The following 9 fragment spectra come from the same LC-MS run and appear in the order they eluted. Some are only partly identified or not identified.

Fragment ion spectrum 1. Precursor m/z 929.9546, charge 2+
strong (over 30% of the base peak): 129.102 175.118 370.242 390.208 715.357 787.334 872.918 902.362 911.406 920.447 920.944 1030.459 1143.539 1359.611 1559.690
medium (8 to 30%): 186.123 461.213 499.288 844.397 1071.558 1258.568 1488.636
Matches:
1) IGKAETDLKDYYGNDR at M+1 99%
Bond coverage: 12 of 15
Fragment ions: y1 at 175.118, y4 at 461.213, y6 at 787.334, y7 at 902.362, y8 at 1030.459, y9 at 1143.539, y10 at 1258.568, y11 at 1359.611, y12 at 1488.636, y13 at 1559.690, y14²⁺ at 844.397, y15²⁺ at 872.918, b4 at 370.242, b5 at 499.288, b7 at 715.357, b10 at 1071.558, precursor-H2O²⁺ at 920.447, precursor-NH3²⁺ at 920.944, internal-GK at 186.123

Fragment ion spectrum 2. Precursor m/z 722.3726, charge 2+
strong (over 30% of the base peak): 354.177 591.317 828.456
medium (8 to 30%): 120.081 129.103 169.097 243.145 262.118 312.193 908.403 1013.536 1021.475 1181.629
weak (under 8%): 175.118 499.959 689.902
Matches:
1) FNPAGQPVEVSAAR at M+1 90%
Bond coverage: 4 of 13
Fragment ions: y1 at 175.118, y8 at 828.456, y10 at 1013.536, y12 at 1181.629, y12²⁺ at 591.317, b2 at 262.118, internal-PA at 169.097, internal-PAGQ at 354.177, immonium F at 120.081

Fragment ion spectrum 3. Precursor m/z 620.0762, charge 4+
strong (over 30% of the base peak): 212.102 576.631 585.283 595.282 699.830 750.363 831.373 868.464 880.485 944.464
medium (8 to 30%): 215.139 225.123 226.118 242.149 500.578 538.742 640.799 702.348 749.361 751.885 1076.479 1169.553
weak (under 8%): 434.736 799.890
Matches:
1) GEIKPLNQVVTQGDEPTHASLSR at M+1 60%
Fragment ions: y8 at 868.464, y8²⁺ at 434.736, y11 at 1169.553, y11²⁺ at 585.283, y13²⁺ at 699.830, y14²⁺ at 749.361, b8 at 880.485, y12-NH3²⁺ at 640.799

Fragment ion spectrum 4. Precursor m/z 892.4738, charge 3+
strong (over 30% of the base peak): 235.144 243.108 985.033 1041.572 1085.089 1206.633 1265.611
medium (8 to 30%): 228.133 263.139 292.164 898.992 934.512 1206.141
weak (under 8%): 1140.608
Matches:
1) VYNQSLTATLIETHGEAKTEQIVK at M+2 80%
2) VYN[+0.9840]QSLTATLIETHGEAKTEQIVK at M+1 5%
Fragment ions (best match): y16²⁺ at 898.992, y17²⁺ at 934.512, y18²⁺ at 985.033, y19²⁺ at 1041.572, y20²⁺ at 1085.089, y22²⁺ at 1206.141, b2 at 263.139, y21-NH3²⁺ at 1140.608, a2 at 235.144, internal-NQ at 243.108, y22²⁺ iso1 at 1206.633

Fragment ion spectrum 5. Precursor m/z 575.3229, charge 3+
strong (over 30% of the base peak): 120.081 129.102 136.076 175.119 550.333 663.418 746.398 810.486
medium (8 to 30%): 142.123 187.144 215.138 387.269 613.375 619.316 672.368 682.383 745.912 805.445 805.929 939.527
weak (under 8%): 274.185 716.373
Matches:
1) LTQQANKEFIYLVR at M+1 98%
Bond coverage: 8 of 13
Fragment ions: y1 at 175.119, y2 at 274.185, y3 at 387.269, y4 at 550.333, y5 at 663.418, y6 at 810.486, y7 at 939.527, b2 at 215.138, y12-H2O²⁺ at 745.912, y12-NH3²⁺ at 746.398, a2 at 187.144, immonium F at 120.081, immonium Y at 136.076

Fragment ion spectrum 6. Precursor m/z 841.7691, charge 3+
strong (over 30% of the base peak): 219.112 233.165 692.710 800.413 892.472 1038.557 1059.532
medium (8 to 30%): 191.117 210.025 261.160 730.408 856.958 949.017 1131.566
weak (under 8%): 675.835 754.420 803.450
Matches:
1) LFADDGVIRPEHLPEDTGLTGAAK at M+1 60%
Fragment ions: y11 at 1059.532, y20²⁺ at 1038.557, y22²⁺ at 1131.566, b2 at 261.160, b12²⁺ at 675.835, a2 at 233.165, internal-FA-CO at 191.117, internal-FA at 219.112

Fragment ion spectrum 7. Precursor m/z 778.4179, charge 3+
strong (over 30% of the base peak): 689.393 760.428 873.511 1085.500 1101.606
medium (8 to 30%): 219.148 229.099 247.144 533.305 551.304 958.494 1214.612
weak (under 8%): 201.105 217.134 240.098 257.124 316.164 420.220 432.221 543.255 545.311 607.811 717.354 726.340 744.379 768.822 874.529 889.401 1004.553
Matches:
1) FVGQLGDLQQQPM[+15.9949]IAGVITGSR at M+2 90%
Bond coverage: 11 of 21
Fragment ions: y4 at 420.220, y5 at 533.305, y7 at 689.393, y8 at 760.428, y9 at 873.511, b2 at 247.144, b4 at 432.221, b5 at 545.311, b7 at 717.354, b9 at 958.494, b11 at 1214.612, a2 at 219.148, internal-QQ at 257.124

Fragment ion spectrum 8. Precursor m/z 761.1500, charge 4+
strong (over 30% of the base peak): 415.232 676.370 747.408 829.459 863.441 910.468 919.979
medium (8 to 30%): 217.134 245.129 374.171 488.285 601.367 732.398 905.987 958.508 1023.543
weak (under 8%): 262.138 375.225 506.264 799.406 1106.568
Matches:
1) GAHNQSNALAALALGHAAGLPFEPMLEALR at M+1 90%
Bond coverage: 8 of 29
Fragment ions: y4 at 488.285, y5 at 601.367, y6 at 732.398, y7 at 829.459, y7²⁺ at 415.232, y8 at 958.508, b17²⁺ at 799.406, b19²⁺ at 863.441, b20²⁺ at 919.979, b23²⁺ at 1106.568, internal-PF-CO at 217.134, internal-PF at 245.129, internal-PFE at 374.171

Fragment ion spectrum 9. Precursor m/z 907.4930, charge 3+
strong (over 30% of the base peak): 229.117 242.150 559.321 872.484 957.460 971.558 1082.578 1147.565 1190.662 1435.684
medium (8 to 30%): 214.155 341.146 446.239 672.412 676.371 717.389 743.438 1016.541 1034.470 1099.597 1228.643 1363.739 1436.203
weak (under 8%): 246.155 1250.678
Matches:
1) SAVQSVGPKDLPALQEQVEAIIAEAR at M+1 90%
Bond coverage: 12 of 25
Fragment ions: y2 at 246.155, y4 at 446.239, y5 at 559.321, y6 at 672.412, y7 at 743.438, y8 at 872.484, y9 at 971.558, y10 at 1099.597, y11 at 1228.643, b11 at 1082.578, b13 at 1250.678, b14 at 1363.739, internal-LQ-CO at 214.155, internal-DL at 229.117, internal-LQ at 242.150

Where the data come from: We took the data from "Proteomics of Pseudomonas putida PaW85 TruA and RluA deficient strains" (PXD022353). organism=Pseudomonas putida KT2440. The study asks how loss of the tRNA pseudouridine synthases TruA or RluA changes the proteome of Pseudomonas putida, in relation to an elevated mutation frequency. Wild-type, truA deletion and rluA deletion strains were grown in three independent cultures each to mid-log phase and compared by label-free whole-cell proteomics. Experimental condition: strain: PaW85 (KT2440 isogenic); material: whole cells; genotype: wild type; medium: M9 glucose + casamino acids; time: mid-log phase. Proteins were cut into peptides with trypsin. Spectrometer: LTQ Orbitrap XL.